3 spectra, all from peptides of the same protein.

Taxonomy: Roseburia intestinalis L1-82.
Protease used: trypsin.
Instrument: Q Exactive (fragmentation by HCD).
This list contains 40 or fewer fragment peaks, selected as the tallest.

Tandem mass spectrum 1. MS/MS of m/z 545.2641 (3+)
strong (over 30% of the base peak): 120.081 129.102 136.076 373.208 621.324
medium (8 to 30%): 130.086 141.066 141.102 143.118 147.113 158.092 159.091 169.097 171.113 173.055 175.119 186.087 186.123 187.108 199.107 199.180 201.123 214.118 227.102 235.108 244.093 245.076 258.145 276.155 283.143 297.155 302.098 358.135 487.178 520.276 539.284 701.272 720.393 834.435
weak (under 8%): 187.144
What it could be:
#1 NAGDEVDVNVTFPEK (confident, 99%)
Fragment assignments: 147.113 = y(1), 276.155 = y(2), 373.208 = y(3), 187.108 = y(3)++, 520.276 = y(4), 621.324 = y(5), 720.393 = y(6), 834.435 = y(7), 186.087 = b(2), 358.135 = b(4), 487.178 = b(5), 701.272 = b(7), 129.102 = y(1)-H2O, 130.086 = y(1)-NH3, 258.145 = y(2)-H2O, 158.092 = a(2), 173.055 = int GD, 186.123 = int VN-CO, 199.107 = int PE-CO, 201.123 = int VT, 214.118 = int VN, 227.102 = int PE, 244.093 = int AGD, 245.076 = int DE, 302.098 = int GDE, 120.081 = imm F

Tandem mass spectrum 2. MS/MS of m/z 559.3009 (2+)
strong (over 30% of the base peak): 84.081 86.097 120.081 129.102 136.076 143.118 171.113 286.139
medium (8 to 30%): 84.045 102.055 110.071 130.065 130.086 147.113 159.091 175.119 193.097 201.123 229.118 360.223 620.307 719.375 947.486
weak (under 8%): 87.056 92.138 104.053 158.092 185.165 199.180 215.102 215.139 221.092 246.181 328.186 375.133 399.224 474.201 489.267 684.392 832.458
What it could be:
#1 AVDLVMENVK (confident, 99%)
Fragment assignments: 147.113 = y(1), 246.181 = y(2), 360.223 = y(3), 489.267 = y(4), 620.307 = y(5), 719.375 = y(6), 832.458 = y(7), 947.486 = y(8), 171.113 = b(2), 286.139 = b(3), 399.224 = b(4), 129.102 = y(1)-H2O, 130.086 = y(1)-NH3, 143.118 = a(2), 201.123 = int DL-CO, 215.102 = int VD, 229.118 = int DL, 328.186 = int VDL, 375.133 = int MEN, 474.201 = int VMEN, 84.045 = imm E-H2O, 84.081 = imm K-NH3, 86.097 = imm L/I, 87.056 = imm N, 102.055 = imm E, 104.053 = imm M

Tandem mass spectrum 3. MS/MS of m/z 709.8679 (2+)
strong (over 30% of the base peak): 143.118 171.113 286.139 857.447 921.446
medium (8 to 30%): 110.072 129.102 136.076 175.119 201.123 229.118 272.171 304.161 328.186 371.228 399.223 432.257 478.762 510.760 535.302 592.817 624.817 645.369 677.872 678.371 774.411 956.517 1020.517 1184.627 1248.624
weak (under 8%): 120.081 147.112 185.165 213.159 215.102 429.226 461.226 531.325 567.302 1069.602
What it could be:
#1 AVDLVM[+15.9949]ENVKER (confident, 99%)
Fragment assignments: 175.119 = y(1), 304.161 = y(2), 432.257 = y(3), 531.325 = y(4), 645.369 = y(5), 774.411 = y(6), 921.446 = y(7), 461.226 = y(7)++, 1020.517 = y(8), 510.760 = y(8)++, 567.302 = y(9)++, 1248.624 = y(10), 624.817 = y(10)++, 171.113 = b(2), 286.139 = b(3), 399.223 = b(4), 857.447 = y(7)-CH4SO, 429.226 = y(7)-CH4SO++, 956.517 = y(8)-CH4SO, 478.762 = y(8)-CH4SO++, 1069.602 = y(9)-CH4SO, 535.302 = y(9)-CH4SO++, 1184.627 = y(10)-CH4SO, 592.817 = y(10)-CH4SO++, 143.118 = a(2), 371.228 = a(4), 677.872 = parent-CH4SO++, 185.165 = int LV-CO, 201.123 = int DL-CO, 213.159 = int LV, 215.102 = int VD, 229.118 = int DL, 328.186 = int VDL, 678.371 = parent-CH4SO++ isotope

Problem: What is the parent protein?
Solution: Trigger factor (tig, C7GE02).

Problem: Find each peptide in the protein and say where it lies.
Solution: NAGDEVDVNVTFPEK (208-222), AVDLVMENVK (417-426), AVDLVMENVKER (417-428).

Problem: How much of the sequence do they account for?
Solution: Together they cover 27 out of 447 residues (6%).